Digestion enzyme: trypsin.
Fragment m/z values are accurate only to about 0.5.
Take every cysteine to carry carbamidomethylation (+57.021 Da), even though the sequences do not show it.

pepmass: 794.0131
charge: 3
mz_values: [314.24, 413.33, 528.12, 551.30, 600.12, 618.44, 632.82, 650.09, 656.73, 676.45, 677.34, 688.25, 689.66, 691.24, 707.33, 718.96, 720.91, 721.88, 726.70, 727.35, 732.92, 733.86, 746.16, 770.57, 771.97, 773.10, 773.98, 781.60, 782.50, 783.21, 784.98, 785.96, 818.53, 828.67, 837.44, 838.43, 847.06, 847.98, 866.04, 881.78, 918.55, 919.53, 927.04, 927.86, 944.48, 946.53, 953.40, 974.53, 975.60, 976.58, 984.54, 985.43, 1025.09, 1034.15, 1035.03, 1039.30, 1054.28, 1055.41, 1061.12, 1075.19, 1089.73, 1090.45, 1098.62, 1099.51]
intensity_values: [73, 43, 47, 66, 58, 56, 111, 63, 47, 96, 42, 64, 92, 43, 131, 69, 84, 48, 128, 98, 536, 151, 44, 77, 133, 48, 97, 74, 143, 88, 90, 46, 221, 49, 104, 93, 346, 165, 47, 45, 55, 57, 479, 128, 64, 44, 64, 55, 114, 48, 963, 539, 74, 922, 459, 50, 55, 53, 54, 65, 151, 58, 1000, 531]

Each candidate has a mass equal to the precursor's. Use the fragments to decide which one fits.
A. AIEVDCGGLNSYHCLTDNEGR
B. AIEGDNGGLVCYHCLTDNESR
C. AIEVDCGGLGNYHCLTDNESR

A fits best.

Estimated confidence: firm, 99%
Ions assigned:
314.24  b3
413.33  b4
528.12  b5
632.82  y10++
676.45  y11++
688.25  b6
689.66  y18+++
691.24  y6
727.35  b7-H2O
732.92  y19+++
818.53  y14++
847.06  y15++
927.04  y16++
953.40  b17++
975.60  y17-H2O++
984.54  y17++
1034.15  y18++
1075.19  b19++
1098.62  y19++